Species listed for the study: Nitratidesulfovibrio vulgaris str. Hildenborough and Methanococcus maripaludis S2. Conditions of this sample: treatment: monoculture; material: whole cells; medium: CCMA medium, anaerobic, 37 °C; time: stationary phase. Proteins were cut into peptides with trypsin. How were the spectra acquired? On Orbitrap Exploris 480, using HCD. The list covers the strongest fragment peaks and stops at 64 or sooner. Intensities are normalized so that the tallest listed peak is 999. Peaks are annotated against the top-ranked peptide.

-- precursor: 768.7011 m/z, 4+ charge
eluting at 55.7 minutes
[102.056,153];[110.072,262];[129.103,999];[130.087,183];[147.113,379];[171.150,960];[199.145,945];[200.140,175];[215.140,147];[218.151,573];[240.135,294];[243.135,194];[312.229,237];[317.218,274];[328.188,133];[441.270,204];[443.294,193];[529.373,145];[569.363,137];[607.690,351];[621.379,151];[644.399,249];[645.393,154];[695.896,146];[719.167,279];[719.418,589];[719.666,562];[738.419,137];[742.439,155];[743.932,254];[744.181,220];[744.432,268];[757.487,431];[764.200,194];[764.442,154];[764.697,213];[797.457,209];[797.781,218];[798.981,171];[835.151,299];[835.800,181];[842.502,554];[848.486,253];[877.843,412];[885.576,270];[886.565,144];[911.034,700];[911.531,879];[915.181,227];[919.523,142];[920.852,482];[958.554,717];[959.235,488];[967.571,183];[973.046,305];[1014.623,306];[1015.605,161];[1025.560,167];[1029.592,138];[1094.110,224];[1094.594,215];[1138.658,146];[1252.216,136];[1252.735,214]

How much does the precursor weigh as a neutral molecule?
The calculation (m/z − 1.00728) × 4 returns 3070.775 Da.

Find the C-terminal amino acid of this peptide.
Lysine (K).

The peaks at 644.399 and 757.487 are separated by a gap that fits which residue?
The gap is 113.088, which matches leucine or isoleucine (L/I), residue mass 113.084.

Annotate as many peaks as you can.
m/z 102.056: imm. E
m/z 110.072: imm. H
m/z 129.103: y1-H2O
m/z 130.087: y1-NH3
m/z 147.113: y1
m/z 171.150: a2
m/z 199.145: b2
m/z 200.140: y2-H2O
m/z 215.140: internal IE-CO
m/z 218.151: y2
m/z 243.135: internal IE
m/z 312.229: b3
m/z 317.218: y3
m/z 328.188: internal LDV
m/z 441.270: b4
m/z 443.294: y8(2+)
m/z 529.373: y5
m/z 569.363: b5
m/z 607.690: y16(3+)
m/z 621.379: y11(2+)
m/z 644.399: y6
m/z 645.393: y17(3+)
m/z 719.167: y25(4+)
m/z 719.418: y25(4+) 13C
m/z 719.666: y25(4+) 13C2
m/z 738.419: b13(2+)
m/z 742.439: y13(2+)
m/z 743.932: y26(4+)
m/z 744.181: y26(4+) 13C
m/z 744.432: y26(4+) 13C2
m/z 757.487: y7
m/z 764.200: p-H2O(4+)
m/z 764.442: p-NH3(4+)
m/z 764.697: p-NH3(4+) 13C
m/z 797.457: y21(3+)
m/z 798.981: y14(2+)
m/z 835.151: y22(3+)
m/z 842.502: y15(2+)
m/z 848.486: b22(3+)
m/z 877.843: y23(3+)
m/z 885.576: y8
m/z 911.034: y16(2+)
m/z 911.531: b8
m/z 920.852: y24(3+)
m/z 958.554: y25(3+)
m/z 967.571: y17(2+)
m/z 973.046: b17(2+)
m/z 1014.623: y9
m/z 1015.605: y18-NH3(2+)
m/z 1025.560: b9
m/z 1029.592: b18(2+)
m/z 1094.110: b19(2+)
m/z 1138.658: b10
m/z 1252.216: y22(2+)

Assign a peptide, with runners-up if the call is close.
VVIEKLNDNLLHSIIENLEKLDVIVAK
Confidence: very high, 99%